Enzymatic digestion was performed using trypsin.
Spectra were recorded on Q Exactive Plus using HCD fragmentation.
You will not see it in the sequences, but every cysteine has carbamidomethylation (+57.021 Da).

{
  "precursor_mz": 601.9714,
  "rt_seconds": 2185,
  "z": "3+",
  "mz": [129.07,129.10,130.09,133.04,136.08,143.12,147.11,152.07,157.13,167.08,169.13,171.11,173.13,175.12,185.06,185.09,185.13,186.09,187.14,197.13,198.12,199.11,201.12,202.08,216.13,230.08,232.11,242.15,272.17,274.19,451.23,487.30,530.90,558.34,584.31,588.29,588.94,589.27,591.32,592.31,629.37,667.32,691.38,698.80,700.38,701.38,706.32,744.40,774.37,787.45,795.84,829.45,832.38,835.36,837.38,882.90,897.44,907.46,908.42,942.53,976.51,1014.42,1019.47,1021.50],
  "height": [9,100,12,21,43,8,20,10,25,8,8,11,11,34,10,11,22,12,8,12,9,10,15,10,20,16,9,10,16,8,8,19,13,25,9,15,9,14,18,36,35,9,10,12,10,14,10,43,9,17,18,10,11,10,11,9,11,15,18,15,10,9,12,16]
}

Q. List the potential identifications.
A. SKPSAPAGSNYDAANVVR, very high

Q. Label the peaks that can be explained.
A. 136.08 [immonium Y] | 175.12 [y1+] | 198.12 [b2-H2O+] | 199.11 [b2-NH3+] | 216.13 [b2+] | 274.19 [y2+] | 487.30 [y4+] | 558.34 [y5+] | 629.37 [y6+] | 744.40 [y7+] | 897.44 [b10+] | 907.46 [y8+] | 1021.50 [y9+]

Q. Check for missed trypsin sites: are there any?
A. None.